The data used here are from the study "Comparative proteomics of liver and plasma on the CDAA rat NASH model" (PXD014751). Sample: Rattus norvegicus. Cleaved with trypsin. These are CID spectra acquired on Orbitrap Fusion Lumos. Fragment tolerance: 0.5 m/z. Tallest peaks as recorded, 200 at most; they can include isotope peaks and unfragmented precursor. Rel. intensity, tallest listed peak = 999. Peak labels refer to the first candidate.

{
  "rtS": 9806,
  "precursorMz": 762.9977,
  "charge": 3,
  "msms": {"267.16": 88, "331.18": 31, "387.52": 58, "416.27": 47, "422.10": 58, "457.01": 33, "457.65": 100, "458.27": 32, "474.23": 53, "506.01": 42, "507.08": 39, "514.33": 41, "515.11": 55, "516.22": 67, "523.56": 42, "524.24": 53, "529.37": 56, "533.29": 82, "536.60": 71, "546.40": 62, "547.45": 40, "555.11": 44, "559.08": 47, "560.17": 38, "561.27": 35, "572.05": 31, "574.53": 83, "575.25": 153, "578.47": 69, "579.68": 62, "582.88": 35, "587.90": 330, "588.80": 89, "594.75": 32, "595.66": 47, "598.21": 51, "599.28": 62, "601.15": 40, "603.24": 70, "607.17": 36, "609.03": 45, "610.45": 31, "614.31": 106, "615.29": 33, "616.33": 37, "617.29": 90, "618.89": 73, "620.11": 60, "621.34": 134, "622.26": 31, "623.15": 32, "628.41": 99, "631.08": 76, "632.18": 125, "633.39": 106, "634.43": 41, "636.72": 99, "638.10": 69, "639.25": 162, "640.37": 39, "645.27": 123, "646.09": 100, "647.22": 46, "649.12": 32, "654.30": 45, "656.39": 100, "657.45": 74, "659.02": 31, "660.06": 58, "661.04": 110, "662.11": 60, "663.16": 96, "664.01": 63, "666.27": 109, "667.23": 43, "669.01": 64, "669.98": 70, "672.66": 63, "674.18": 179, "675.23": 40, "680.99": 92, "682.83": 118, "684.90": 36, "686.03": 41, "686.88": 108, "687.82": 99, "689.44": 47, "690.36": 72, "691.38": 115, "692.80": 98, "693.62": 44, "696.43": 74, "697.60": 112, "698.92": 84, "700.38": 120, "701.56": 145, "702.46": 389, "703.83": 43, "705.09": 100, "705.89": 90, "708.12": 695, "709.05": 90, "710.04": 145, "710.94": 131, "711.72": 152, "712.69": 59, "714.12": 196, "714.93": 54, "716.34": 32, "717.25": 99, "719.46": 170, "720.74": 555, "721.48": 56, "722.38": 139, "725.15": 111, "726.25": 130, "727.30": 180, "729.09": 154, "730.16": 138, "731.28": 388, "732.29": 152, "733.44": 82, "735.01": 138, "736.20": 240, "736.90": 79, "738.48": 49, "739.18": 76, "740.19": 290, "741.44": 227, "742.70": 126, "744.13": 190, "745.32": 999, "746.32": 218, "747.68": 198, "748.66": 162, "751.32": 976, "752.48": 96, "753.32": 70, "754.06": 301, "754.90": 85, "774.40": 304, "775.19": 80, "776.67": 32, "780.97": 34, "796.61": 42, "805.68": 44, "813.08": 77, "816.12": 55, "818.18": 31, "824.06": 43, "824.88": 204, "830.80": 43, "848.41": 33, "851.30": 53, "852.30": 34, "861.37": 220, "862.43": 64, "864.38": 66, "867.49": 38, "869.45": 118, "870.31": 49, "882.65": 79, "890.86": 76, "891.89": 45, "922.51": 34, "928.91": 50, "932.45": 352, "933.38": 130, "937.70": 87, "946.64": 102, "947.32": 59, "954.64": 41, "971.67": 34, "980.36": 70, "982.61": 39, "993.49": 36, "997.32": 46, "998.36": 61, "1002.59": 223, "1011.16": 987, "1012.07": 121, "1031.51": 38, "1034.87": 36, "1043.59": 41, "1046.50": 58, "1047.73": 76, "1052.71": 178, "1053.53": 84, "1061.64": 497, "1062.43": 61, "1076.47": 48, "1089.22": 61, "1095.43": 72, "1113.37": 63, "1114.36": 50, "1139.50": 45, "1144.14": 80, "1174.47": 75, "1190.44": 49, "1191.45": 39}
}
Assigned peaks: y2 = 267.16, y4 = 524.24, b9^2+ = 587.90, y5 = 639.25, y5 M+1 = 640.37, b10^2+ = 645.27, b11^2+ = 710.04, y6 = 740.19, b5 or b12^2+ = 774.40, b13^2+ = 824.88, b6 = 861.37, b6 M+1 = 862.43, y7 = 869.45, y7 M+1 = 870.31, b7 = 932.45, b7 M+1 = 933.38, b15^2+ = 946.64, y8 = 998.36, b16^2+ = 1011.16, b8 = 1046.50, b17^2+ = 1061.64, y9 = 1113.37, y9 M+1 = 1114.36, b9 = 1174.47
Ranked matches:
  [TMT6plex]-QGMDLSANQDEETDQETF (90%)
Formula: C90[13C]4H144N23[15N]O40S
Mass error: -3.7 ppm
Share of listed intensity explained: 21%
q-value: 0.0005
Source protein: Fascin (Fscn1, P85845)
Protein positions: 277-294
Organism: Rattus norvegicus
Observed mass: 2285.971 Da
Termini: one end was not made by the enzyme